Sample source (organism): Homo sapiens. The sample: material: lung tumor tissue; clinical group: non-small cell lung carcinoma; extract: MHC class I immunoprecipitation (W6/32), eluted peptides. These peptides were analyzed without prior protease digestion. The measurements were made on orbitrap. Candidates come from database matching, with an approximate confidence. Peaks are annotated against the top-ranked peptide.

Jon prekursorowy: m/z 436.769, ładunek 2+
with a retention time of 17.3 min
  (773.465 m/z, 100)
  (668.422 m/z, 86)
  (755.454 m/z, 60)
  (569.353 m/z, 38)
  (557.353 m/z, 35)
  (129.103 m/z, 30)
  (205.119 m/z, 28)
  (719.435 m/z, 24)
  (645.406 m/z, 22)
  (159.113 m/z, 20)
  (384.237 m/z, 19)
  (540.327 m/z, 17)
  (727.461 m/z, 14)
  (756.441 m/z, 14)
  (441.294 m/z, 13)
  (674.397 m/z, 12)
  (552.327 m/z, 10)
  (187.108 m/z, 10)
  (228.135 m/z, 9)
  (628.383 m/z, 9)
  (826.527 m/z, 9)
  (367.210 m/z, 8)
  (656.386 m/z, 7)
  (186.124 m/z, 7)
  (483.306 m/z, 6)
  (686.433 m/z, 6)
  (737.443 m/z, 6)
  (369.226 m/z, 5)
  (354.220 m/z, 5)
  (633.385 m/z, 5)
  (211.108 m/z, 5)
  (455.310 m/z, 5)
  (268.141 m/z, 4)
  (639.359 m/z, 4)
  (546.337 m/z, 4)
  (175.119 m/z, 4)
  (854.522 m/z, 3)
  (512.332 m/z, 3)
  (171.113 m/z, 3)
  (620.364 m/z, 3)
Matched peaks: {"y2 +SV": 205.119, "y6": 645.406, "y7 +Q": 773.465, "b2 +VQ": 228.135, "b3 +R": 384.237, "b4 +V": 483.306, "b5 +G": 540.327, "b6 +K": 668.422, "b7 +S": 755.454, "y2-H2O": 187.108, "y6-NH3": 628.383, "y7-NH3": 756.441, "b2-NH3": 211.108, "b3-NH3": 367.210, "b7-H2O": 737.443, "b7-H2O^2": 369.226, "a4": 455.310, "a5": 512.332, "a7": 727.461, "internal GK": 186.124, "internal RVGK": 441.294}
Assignment: VQRVGKSV [very high, 99%]
Chemical formula: C37H69N13O11; Calculated mass: 871.5240 Da; Share of listed intensity explained: 66%; Bond coverage: 7 of 7; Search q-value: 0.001; Protein match: F-box only protein 32 (FBXO32, Q969P5); Position in protein: 181-188; Organism: Homo sapiens; Observed mass: 871.523 Da; Residues whose order the peaks leave open: none